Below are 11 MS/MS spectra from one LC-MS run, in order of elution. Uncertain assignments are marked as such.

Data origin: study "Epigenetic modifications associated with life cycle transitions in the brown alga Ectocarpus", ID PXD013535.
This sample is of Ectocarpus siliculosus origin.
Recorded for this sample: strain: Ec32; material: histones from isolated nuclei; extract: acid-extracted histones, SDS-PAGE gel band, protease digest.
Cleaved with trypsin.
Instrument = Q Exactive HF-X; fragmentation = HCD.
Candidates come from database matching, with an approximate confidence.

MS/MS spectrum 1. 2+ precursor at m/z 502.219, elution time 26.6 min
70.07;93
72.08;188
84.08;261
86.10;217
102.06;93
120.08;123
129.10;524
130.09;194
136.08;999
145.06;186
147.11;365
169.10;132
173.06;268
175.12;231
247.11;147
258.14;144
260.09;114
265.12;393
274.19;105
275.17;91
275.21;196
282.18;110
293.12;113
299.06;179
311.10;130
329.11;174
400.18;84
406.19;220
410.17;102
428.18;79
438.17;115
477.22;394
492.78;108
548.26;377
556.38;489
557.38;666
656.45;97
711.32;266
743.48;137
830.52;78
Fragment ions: y1 +R 175.12; y3 +GC[+71.0371] 406.19; y4 +A 477.22; y5 +A 548.26; y6 +Y 711.32; b2 +EY 293.12; b3-H2O 438.17; a1 102.06; a2 265.12; a3 428.18; imm Y 136.08
First choice: EYYAAGC[+71.0371]R (confidence 75%)

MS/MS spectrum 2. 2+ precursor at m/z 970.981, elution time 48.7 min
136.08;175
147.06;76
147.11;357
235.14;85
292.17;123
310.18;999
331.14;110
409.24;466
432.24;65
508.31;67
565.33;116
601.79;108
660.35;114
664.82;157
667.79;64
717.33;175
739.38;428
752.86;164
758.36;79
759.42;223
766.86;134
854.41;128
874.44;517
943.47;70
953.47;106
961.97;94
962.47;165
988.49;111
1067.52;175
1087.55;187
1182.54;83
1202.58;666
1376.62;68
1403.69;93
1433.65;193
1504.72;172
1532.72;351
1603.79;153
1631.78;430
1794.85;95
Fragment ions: y1 +K 147.11; y2 +Y 310.18; y3 +V 409.24; y4 +V 508.31; y5 +G 565.33; y6 +C[+71.0371] 739.38; y7 +D 854.41; y8 +V 953.47; y9 +N 1067.52; y10 +D 1182.54; b3 +FQR 432.24; b5 +EV 660.35; b6 +V 759.42; b7 +D 874.44; b8 +N 988.49; b9 +V 1087.55; b10 +D 1202.58; b10 2+ 601.79; b11 +C[+71.0371] 1376.62; b12 +G 1433.65; b12 2+ 717.33; b13 +V 1532.72; b13 2+ 766.86; b14 +V 1631.78; b15 +Y 1794.85; y2-H2O 292.17; a13 1504.72; a14 1603.79; parent-H2O 2+ 961.97; parent-NH3 2+ 962.47; int. C[+71.0371]GV 331.14; imm Y 136.08
First choice: FQREVVDNVDC[+71.0371]GVVYK (confidence 90%)
Explained intensity: 90%

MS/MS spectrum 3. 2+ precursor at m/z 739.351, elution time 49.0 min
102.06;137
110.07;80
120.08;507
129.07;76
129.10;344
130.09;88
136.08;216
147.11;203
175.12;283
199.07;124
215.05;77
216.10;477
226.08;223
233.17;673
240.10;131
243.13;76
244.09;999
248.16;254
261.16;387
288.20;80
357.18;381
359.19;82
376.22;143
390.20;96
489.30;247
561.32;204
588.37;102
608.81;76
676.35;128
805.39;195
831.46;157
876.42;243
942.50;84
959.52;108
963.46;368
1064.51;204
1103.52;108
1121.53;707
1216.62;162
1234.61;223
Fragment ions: y1 +R 175.12; y2 +L 288.20; y4 +C[+71.0371]V 561.32; y5 +D 676.35; y6 +E 805.39; y7 +A 876.42; y8 +S 963.46; y9 +T 1064.51; y10 +G 1121.53; y11 +L 1234.61; b2 +NE 244.09; b3 +L 357.18; y10-H2O 1103.52; y11-H2O 2+ 608.81; b2-H2O 226.08; a2 216.10; int. EL 243.13; int. LGTS 359.19; imm E 102.06
First choice: NELGTSAEDC[+71.0371]VLR (confidence 75%)

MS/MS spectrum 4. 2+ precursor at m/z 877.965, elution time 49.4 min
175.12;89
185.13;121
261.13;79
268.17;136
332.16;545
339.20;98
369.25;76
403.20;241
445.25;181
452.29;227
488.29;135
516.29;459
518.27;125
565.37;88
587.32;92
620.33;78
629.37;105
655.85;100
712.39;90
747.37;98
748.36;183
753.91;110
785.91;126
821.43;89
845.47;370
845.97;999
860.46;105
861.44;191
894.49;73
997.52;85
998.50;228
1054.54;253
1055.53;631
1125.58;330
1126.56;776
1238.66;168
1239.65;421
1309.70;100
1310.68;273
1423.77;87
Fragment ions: y1 +R 175.12; y4 +QNT 518.27; y6 +TQ[+0.9840] 748.36; y7 +L 861.44; y8 +H 998.50; y9 +G 1055.53; y10 +A 1126.56; y11 +I 1239.65; y11 2+ 620.33; y12 +A 1310.68; y12 2+ 655.85; y13 +L 1423.77; y13 2+ 712.39; y14 2+ +M[+15.9949] 785.91; y15 2+ +A 821.43; b2 +IA 185.13; b3 +M[+15.9949] 332.16; b4 +L 445.25; b5 +A 516.29; b6 +I 629.37; b9 +AGH 894.49; y14-CH4SO 2+ 753.91; b3-CH4SO 268.17; b5-CH4SO 452.29; b6-CH4SO 565.37; a5 488.29; parent-CH4SO 2+ 845.97; int. M[+15.9949]L 261.13; int. LAIA 369.25; int. AM[+15.9949]LA 403.20
First choice: IAM[+15.9949]LAIAGHLTQ[+0.9840]QNTR (confidence 95%)
Explained intensity: 81%

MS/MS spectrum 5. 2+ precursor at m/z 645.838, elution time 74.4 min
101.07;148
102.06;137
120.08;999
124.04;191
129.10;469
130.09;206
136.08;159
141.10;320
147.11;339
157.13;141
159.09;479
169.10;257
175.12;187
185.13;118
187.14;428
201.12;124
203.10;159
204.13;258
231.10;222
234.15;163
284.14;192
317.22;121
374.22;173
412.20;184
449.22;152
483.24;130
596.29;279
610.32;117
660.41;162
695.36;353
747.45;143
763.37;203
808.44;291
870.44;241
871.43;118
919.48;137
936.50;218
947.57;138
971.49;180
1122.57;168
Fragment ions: y1 +K 147.11; y4 +GC[+71.0371]A 449.22; y5 +F 596.29; y6 +V 695.36; y7 +I 808.44; y8 +Q 936.50; y9 +W 1122.57; y10 2+ +P 610.32; b2 +AP 169.10; b4 +WQ 483.24; y1-H2O 129.10; y1-NH3 130.09; y2-NH3 201.12; y8-NH3 919.48; a2 141.10; int. PW 284.14; int. PWQ 412.20; imm Q 101.07; imm F 120.08; imm W 159.09
First choice: APWQIVFGC[+71.0371]AK (confidence 70%)

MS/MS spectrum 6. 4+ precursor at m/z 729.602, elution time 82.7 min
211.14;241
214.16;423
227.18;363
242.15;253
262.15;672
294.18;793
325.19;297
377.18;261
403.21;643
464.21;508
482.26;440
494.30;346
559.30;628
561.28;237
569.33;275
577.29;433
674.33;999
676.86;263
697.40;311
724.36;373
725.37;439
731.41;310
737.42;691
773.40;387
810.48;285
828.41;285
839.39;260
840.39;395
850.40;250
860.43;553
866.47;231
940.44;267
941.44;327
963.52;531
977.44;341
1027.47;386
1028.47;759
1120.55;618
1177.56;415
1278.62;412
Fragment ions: y2 +FK 294.18; y4 +SI 494.30; y7 +GSV 737.42; y8 +E 866.47; y9 +P 963.52; y9 2+ 482.26; b2 +IL 227.18; b8 850.40; int. PLN 325.19; int. NYV 377.18
First choice: ILTANEGEPLNYVSAENDPEGSVSIFK + a sodium ion in place of a proton (+21.982 Da) (site open) (confidence 40%)

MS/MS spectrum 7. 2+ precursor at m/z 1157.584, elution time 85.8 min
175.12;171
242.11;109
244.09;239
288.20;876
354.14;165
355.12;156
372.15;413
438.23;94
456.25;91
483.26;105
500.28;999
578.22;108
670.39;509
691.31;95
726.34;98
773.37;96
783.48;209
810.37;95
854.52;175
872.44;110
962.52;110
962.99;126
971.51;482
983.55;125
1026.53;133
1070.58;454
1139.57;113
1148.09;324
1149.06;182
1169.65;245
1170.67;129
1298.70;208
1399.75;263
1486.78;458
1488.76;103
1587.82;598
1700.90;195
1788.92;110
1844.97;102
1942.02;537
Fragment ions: y1 +R 175.12; y2 +I 288.20; y4 +PD 500.28; y6 +GL 670.39; y7 +L 783.48; y8 +A 854.52; y9 +E 983.55; y10 +S 1070.58; y11 +V 1169.65; y12 +E 1298.70; y13 +T 1399.75; y14 +S 1486.78; y15 +T 1587.82; y16 +L 1700.90; y18 +GS 1844.97; y19 +P 1942.02; y19 2+ 971.51; b2 +QD 244.09; b3 +Q 372.15; b7 726.34; y4-NH3 483.26; y19-NH3 2+ 962.99; y20-H2O 2+ 1026.53; b3-H2O 354.14; b3-NH3 355.12; b8-NH3 810.37; parent-H2O 2+ 1148.09; int. PGS 242.11
First choice: QDQPGSLTSTEVSEALGLPDIR with an M+1 precursor (confidence 99%)
Explained intensity: 86%

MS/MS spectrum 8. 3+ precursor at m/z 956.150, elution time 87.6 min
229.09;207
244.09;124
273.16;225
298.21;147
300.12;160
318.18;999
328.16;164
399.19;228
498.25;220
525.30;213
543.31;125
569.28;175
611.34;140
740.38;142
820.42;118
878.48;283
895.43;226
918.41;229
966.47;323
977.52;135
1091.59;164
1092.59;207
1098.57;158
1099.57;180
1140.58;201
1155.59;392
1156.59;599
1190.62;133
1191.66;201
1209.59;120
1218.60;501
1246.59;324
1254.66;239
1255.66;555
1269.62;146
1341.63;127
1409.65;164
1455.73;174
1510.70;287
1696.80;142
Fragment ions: y9 918.41; y13 1246.59; y14 +Y 1409.65; y15 +T 1510.70; y17 +SV 1696.80; y24 2+ 1218.60; b3 +GLF 318.18; y24-H2O 2+ 1209.59; int. PSD 300.12; int. PSDV 399.19; int. PSDVV 498.25
First choice: GLFLPSDVVLESVTYGGTISSAC[+71.0371]HGTGK (confidence 35%)

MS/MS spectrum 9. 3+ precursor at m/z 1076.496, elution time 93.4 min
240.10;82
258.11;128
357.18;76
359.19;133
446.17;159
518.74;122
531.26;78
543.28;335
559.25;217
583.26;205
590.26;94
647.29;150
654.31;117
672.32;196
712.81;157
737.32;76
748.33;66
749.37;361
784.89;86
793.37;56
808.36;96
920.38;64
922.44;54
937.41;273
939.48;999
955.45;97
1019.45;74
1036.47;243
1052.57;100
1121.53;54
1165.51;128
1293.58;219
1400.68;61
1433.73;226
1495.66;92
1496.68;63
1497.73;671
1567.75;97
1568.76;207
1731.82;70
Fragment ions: y3 +PDK 359.19; y5 +PS 543.28; y6 +E 672.32; y9 +PGI 939.48; y10 +I 1052.57; y13 +SNM[+15.9949] 1400.68; y14 +P 1497.73; y14 2+ 749.37; y15 +A 1568.76; y15 2+ 784.89; y16 +Y 1731.82; b5 590.26; b6 +F 737.32; b7 +A 808.36; b8 +E 937.41; b9 +V 1036.47; b10 +E 1165.51; b11 +Q 1293.58; b13 +MA 1495.66; y6-H2O 654.31; y14-CH4SO 1433.73; b8-NH3 920.38; b9-NH3 1019.45; int. EQ-H2O 240.10; int. EQ 258.11; int. VEQ 357.18; int. PSNM[+15.9949] 446.17; int. PSNM[+15.9949]I 559.25
First choice: NPTNYFAEVEQMAYAPSNM[+15.9949]IPGIEPSPDK with an M+1 precursor (confidence 95%)
Explained intensity: 82%

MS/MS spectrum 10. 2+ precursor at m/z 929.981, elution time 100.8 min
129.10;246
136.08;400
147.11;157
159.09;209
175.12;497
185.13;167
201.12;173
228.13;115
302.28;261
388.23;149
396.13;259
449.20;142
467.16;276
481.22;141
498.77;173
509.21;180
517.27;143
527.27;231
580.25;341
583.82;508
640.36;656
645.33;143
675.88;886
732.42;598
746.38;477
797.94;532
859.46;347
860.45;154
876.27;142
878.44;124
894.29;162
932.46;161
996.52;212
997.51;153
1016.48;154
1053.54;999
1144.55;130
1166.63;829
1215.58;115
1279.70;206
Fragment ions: y1 +R 175.12; y3 +NV 388.23; y4 +E 517.27; y5 +Q 645.33; y6 +T 746.38; y7 +I 859.46; y8 +H 996.52; y8 2+ 498.77; y9 +G 1053.54; y9 2+ 527.27; y10 +L 1166.63; y10 2+ 583.82; y11 +I 1279.70; y11 2+ 640.36; y12 2+ +A 675.88; y13 2+ +L 732.42; y14 2+ +M 797.94; b3 +IC[+47.9847]M 396.13; b4 +L 509.21; b5 +A 580.25; a4 481.22; int. LA 185.13; int. C[+47.9847]MLA 467.16
First choice: IC[+47.9847]MLAILGHITQENVR (confidence 90%)
Explained intensity: 75%

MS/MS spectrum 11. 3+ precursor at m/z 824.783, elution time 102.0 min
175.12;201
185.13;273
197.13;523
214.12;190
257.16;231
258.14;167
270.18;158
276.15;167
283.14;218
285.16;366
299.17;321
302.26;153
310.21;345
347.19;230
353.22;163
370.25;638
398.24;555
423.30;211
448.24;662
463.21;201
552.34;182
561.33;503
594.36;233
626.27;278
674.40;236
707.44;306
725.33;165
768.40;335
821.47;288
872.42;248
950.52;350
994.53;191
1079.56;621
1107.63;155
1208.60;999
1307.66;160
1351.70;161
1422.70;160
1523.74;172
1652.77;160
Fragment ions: y2 +EK 276.15; y3 +A 347.19; y4 +T 448.24; y5 +L 561.33; y6 +L 674.40; y7 +F 821.47; y8 +E 950.52; y9 +E 1079.56; y10 +E 1208.60; y11 +V 1307.66; b2 +LA 185.13; b4 +GG 299.17; b5 +V 398.24; b7 +PV 594.36; b8 +I 707.44; y2-H2O 258.14; a5 370.25; int. VP 197.13; int. NV 214.12; int. AGGV 285.16; int. PVI 310.21; int. GVPV 353.22; int. PVIL 423.30; int. PVILE 552.34
First choice: LAGGVPVILETNVEEEFLLTAEK with an M+1 precursor (confidence 90%); alternatively LAGGVPVILETN[+0.9840]VEEEFLLTAEK (confidence 5%)
Explained intensity: 73%